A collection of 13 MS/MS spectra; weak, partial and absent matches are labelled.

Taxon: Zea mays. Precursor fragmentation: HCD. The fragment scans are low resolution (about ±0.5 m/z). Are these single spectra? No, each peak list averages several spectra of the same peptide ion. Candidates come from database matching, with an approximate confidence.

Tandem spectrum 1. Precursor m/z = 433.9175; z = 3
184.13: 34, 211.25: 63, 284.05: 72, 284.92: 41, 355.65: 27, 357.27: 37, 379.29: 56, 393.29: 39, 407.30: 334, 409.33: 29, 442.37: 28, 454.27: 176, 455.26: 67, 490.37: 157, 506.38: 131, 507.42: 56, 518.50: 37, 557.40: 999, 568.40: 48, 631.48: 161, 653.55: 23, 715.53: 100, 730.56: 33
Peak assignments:
357.27	a3
454.27	b4-H2O
568.40	b5-NH3
715.53	y6
Match: RVESLIQALDR - 0.60

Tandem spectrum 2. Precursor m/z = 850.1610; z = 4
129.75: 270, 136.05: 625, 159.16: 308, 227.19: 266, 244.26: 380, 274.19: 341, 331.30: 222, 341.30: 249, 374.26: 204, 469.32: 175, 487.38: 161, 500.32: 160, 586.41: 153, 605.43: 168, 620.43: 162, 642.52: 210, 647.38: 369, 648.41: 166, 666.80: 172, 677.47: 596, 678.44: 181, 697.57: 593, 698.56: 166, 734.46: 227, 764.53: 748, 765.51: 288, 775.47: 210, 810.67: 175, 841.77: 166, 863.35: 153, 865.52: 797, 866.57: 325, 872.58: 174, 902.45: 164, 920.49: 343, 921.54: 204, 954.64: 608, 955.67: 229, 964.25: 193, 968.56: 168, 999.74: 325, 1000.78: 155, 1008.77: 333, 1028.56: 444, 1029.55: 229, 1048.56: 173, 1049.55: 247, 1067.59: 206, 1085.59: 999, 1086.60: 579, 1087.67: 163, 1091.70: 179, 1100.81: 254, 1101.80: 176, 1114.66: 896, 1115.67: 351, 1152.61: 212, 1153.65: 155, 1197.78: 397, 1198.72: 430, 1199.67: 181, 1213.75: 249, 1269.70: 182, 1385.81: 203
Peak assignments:
136.05	immonium Y
227.19	y2-NH3
244.26	y2
274.19	b3
331.30	y3
500.32	b5
620.43	y6
647.38	b6
648.41	b6 isotope
677.47	y7
678.44	y7 isotope
764.53	y8
765.51	y8 isotope
865.52	y9
866.57	y9 isotope
902.45	b8-H2O
920.49	b8
921.54	b8 isotope
999.74	b17-H2O²⁺
1008.77	b17²⁺
1028.56	y10
1029.55	y10 isotope
1048.56	b9
1067.59	y11-H2O
1085.59	y11
1086.60	y11 isotope
1091.70	b19-H2O²⁺
1100.81	b19²⁺
1198.72	y12
1199.67	y12 isotope
1269.70	y13
Match: TGDPEFSWKPPKDEWQSIALGYTSGTTSSPK - 0.99
Backbone bonds with an ion: 16 of 30

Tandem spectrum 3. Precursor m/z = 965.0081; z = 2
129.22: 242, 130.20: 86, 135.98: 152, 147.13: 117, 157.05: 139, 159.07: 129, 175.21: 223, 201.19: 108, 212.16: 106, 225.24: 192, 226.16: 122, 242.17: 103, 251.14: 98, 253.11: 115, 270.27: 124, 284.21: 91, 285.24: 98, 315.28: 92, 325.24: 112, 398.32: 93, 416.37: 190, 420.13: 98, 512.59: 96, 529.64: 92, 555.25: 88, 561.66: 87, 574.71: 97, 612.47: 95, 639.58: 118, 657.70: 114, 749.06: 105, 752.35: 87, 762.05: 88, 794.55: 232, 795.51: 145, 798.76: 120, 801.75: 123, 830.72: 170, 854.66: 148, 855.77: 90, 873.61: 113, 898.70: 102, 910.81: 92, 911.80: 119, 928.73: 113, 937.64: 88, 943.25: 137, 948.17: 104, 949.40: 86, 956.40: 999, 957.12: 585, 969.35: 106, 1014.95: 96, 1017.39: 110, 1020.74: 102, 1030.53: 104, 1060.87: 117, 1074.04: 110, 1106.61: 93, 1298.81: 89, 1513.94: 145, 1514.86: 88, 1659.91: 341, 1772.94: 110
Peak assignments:
129.22	a1
159.07	immonium W
175.21	y1
242.17	a2
270.27	b2
398.32	y4-H2O
416.37	y4
795.51	b6
830.72	y15²⁺
937.64	b8
956.40	prec-H2O²⁺
1513.94	b13
1514.86	b13 isotope
1659.91	y15
1772.94	y16
Match: RIPQNWAATQFAEALGR - 0.90
Backbone bonds with an ion: 6 of 16

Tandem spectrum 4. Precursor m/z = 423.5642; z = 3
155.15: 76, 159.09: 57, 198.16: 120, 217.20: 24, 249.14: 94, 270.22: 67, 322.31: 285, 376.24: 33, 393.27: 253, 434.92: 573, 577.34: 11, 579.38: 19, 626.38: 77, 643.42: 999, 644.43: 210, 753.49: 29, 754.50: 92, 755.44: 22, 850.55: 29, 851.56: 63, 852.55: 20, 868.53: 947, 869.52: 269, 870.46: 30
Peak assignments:
270.22	b3-H2O
322.31	y5²⁺
376.24	y3-NH3
393.27	y3
434.92	y7²⁺
626.38	b6
643.42	y5
644.43	y5 isotope
753.49	y6-H2O
754.50	y6-NH3
755.44	y6-NH3 isotope
850.55	y7-H2O
851.56	y7-NH3
852.55	y7-NH3 isotope
868.53	y7
869.52	y7 isotope
Match: TVSIPQHLMSR - 0.90
Backbone bonds with an ion: 3 of 10

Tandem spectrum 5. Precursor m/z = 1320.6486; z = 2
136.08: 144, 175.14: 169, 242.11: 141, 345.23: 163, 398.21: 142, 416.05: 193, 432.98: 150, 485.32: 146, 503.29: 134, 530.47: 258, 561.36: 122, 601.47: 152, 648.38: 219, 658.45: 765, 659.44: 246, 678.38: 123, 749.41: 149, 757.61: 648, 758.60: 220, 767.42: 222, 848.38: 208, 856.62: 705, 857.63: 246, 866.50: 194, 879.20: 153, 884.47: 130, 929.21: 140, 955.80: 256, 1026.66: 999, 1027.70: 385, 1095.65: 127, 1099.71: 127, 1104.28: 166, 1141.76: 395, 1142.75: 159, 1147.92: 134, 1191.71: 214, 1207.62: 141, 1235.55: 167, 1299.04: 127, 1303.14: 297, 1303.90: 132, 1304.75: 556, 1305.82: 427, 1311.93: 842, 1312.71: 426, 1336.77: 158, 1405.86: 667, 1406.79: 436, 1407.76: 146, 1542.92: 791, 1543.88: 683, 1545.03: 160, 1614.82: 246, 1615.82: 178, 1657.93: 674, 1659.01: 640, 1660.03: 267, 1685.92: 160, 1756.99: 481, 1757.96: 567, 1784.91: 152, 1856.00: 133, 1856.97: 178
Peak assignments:
136.08	immonium Y
175.14	y1
242.11	b3-H2O
345.23	y3
503.29	b6-H2O
530.47	y6
601.47	y7
658.45	y8
659.44	y8 isotope
757.61	y9
758.60	y9 isotope
767.42	b8-H2O
856.62	y10
857.63	y10 isotope
866.50	b9-H2O
879.20	y18²⁺
884.47	b9
955.80	y11
1026.66	y12
1027.70	y12 isotope
1104.28	y22²⁺ or b23-H2O²⁺
1141.76	y13
1142.75	y13 isotope
1147.92	y23²⁺
1207.62	a12
1235.55	b12
1304.75	y14
1305.82	y14 isotope
1311.93	prec-H2O²⁺
1336.77	b13
1405.86	y15
1406.79	y15 isotope
1542.92	y16
1543.88	y16 isotope
1614.82	b15
1615.82	b15 isotope
1657.93	y17
1659.01	y17 isotope
1685.92	b16
1756.99	y18
1757.96	y18 isotope
1784.91	b17
1856.00	y19
1856.97	y19 isotope
Match: STASSSYTVVDHTYDAVVVGAGGAGLR - 0.99
Backbone bonds with an ion: 17 of 26

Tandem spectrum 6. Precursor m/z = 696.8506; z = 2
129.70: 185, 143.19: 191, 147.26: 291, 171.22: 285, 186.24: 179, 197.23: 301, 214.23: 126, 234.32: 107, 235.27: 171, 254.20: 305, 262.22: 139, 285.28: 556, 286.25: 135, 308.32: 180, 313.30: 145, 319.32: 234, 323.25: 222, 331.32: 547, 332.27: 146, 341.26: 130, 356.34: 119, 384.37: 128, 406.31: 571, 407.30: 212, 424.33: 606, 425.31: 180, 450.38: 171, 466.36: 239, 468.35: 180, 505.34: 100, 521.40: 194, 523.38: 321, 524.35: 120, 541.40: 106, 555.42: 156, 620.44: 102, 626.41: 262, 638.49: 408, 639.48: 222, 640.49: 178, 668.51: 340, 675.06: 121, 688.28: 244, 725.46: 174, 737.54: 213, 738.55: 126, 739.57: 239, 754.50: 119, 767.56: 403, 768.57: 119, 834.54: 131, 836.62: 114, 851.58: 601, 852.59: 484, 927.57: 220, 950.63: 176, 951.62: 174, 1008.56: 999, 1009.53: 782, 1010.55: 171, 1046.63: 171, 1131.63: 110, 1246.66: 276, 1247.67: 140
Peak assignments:
147.26	y1
262.22	y2
286.25	b2
319.32	y3
384.37	b7²⁺
466.36	y4 or b4-H2O
555.42	b5
626.41	y5
668.51	b6
725.46	y6
739.57	a7
767.56	b7
768.57	b7 isotope
927.57	b8
1046.63	a9
1131.63	b10
1246.66	b11
1247.67	b11 isotope
Match: RETPAIVC[+57.0215]FGDK - 0.98
Backbone bonds with an ion: 8 of 11

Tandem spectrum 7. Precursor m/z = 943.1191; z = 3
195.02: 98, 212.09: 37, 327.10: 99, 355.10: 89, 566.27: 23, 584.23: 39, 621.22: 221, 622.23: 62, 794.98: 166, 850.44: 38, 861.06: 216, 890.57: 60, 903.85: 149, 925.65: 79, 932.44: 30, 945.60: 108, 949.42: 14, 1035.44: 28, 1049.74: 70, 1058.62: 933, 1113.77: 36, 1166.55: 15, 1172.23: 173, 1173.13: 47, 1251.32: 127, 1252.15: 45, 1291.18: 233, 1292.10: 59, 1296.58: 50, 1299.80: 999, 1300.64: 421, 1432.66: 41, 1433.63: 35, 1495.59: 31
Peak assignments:
212.09	b2-H2O
327.10	b3
566.27	b6-H2O
584.23	b6
621.22	y5
622.23	y5 isotope
794.98	y13²⁺
861.06	y23-H2O³⁺ or y23-NH3³⁺
903.85	y24-NH3³⁺ or y24-H2O³⁺
945.60	y16²⁺
1035.44	y9
1058.62	y18²⁺
1172.23	y20²⁺
1251.32	y22²⁺
1299.80	y23²⁺
1432.66	y12
1433.63	y12 isotope
Match: TQPGTVKPEEGDRHPYSVLDC[+57.0215]ASQR - 0.90
Backbone bonds with an ion: 10 of 24

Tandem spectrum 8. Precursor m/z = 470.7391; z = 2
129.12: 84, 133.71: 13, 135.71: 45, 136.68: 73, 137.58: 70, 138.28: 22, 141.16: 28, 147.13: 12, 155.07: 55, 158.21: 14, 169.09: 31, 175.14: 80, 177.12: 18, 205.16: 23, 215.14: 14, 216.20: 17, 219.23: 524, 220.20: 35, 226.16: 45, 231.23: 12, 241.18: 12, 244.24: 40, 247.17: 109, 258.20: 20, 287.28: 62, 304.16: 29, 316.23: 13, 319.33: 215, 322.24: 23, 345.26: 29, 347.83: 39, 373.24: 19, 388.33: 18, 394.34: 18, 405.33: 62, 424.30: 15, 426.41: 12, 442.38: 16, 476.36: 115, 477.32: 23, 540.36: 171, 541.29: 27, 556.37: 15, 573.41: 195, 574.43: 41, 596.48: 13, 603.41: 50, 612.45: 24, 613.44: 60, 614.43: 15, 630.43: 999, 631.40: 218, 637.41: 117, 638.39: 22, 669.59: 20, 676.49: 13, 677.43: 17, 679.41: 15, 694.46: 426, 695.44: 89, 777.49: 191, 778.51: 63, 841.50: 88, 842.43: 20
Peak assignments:
175.14	y1
219.23	a2
247.17	b2
319.33	y5²⁺
322.24	y2
347.83	y6²⁺
540.36	y4
541.29	y4 isotope
637.41	y5
638.39	y5 isotope
694.46	y6
695.44	y6 isotope
841.50	y7
842.43	y7 isotope
Match: VFGPAFM[+15.9949]R - 0.99
Backbone bonds with an ion: 6 of 7

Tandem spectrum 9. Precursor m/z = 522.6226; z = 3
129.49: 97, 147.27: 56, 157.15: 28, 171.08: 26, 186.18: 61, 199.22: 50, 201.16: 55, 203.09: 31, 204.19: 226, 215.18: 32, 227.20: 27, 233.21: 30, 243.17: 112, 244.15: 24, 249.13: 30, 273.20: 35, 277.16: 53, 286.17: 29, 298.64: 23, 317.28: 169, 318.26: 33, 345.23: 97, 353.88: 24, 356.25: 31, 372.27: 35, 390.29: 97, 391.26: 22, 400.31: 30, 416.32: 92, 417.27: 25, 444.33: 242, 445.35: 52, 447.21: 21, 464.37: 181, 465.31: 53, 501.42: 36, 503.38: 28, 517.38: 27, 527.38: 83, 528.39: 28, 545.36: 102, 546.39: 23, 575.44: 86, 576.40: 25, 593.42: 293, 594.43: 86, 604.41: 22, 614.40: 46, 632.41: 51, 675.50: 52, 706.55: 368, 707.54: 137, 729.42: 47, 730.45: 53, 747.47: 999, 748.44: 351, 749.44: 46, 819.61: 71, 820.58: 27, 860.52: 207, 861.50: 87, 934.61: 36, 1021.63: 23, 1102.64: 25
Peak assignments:
147.27	y1
186.18	y2-H2O
204.19	y2
227.20	b2-NH3
273.20	b5²⁺
317.28	y3 or a3
345.23	b3
353.88	y6²⁺
416.32	a4
444.33	b4
445.35	b4 isotope
464.37	y4
465.31	y4 isotope
527.38	b5-H2O
545.36	b5
546.39	b5 isotope
575.44	y5-H2O
593.42	y5
594.43	y5 isotope
604.41	a6
614.40	b6-H2O
632.41	b6
706.55	y6
707.54	y6 isotope
729.42	b7-H2O
730.45	b7-NH3
747.47	b7
748.44	b7 isotope
819.61	y7
820.58	y7 isotope
860.52	b8
861.50	b8 isotope
934.61	y8
1021.63	y9
1102.64	b10
Match: RSTVTSDIIEFLGK - 0.99
Backbone bonds with an ion: 10 of 13

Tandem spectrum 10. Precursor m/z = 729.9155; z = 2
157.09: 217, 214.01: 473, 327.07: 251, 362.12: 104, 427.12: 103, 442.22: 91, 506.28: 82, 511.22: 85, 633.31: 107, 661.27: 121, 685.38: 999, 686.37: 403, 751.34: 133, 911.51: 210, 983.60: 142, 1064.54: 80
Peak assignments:
362.12	b3
633.31	a6
661.27	b6
685.38	y7
686.37	y7 isotope
911.51	y9
Match: TM[+15.9949]LDALIPASAVLK - 0.90
Backbone bonds with an ion: 4 of 13

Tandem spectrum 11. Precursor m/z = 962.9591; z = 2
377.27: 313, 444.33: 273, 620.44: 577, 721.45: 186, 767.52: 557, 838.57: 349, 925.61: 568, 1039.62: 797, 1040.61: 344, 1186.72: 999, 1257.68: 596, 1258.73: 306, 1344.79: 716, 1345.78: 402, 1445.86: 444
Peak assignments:
377.27	y3
620.44	y6
721.45	b8-H2O
767.52	y7
838.57	y8
925.61	y9
1039.62	y10
1040.61	y10 isotope
1186.72	y11
1257.68	y12
1258.73	y12 isotope
1344.79	y13
1345.78	y13 isotope
1445.86	y14
Match: SFASSTSAFNSAFATAMVK - 0.99
Backbone bonds with an ion: 10 of 18

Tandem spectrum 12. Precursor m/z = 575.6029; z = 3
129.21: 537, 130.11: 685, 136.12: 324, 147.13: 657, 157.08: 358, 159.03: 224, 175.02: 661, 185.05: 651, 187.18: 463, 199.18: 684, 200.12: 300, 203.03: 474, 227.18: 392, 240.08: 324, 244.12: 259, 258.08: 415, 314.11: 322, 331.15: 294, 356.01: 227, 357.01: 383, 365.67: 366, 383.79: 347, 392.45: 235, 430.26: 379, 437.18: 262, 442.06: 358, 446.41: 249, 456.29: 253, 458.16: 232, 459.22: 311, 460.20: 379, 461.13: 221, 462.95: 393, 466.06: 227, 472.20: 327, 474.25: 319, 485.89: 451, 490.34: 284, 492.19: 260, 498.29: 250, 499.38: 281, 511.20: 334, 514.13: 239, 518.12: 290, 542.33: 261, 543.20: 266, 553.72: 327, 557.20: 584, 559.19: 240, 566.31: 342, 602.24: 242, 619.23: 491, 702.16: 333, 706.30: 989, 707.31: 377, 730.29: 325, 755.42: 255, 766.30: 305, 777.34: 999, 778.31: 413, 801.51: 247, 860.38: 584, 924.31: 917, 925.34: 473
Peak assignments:
147.13	y1
175.02	a2
185.05	b2-H2O
203.03	b2
331.15	y3
459.22	y4
460.20	b4
462.95	y8²⁺
498.29	y9²⁺
553.72	b11²⁺
559.19	b5
602.24	y5-NH3
619.23	y5
706.30	y6
707.31	y6 isotope
730.29	b7
777.34	y7
778.31	y7 isotope
924.31	y8
925.34	y8 isotope
Match: TTEQVNGAM[+15.9949]ASC[+57.0215]QALK - 0.99
Backbone bonds with an ion: 11 of 15

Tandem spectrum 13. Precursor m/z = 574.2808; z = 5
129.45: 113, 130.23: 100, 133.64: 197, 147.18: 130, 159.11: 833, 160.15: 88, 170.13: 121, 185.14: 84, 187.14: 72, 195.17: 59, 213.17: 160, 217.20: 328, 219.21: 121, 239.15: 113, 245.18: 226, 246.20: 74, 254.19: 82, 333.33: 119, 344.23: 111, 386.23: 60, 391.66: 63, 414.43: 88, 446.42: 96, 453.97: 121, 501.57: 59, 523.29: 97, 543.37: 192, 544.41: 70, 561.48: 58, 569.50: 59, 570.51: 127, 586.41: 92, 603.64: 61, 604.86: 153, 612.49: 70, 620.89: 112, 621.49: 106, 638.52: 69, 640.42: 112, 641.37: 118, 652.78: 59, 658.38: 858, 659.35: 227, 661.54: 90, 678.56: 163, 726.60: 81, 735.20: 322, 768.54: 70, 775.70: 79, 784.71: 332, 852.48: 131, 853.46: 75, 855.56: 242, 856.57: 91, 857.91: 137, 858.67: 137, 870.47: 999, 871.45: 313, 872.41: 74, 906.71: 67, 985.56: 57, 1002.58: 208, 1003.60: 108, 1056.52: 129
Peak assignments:
147.18	y1
159.11	immonium W
254.19	b2
333.33	y3
446.42	y4
543.37	b5
544.41	b5 isotope
570.51	y10²⁺
604.86	y16³⁺
620.89	y11²⁺
640.42	b6-H2O
641.37	b6-NH3
658.38	b6
659.35	b6 isotope
678.56	y12²⁺
735.20	y13²⁺
768.54	y7
784.71	y14²⁺
852.48	b8-H2O
855.56	y8
856.57	y8 isotope
857.91	y15²⁺
870.47	b8
871.45	b8 isotope
906.71	y16²⁺
985.56	y9-NH3
1002.58	y9
1003.60	y9 isotope
1056.52	b9
Match: RPSSDDPDWPFVLDTHFSANHLSVK - 0.99
Backbone bonds with an ion: 17 of 24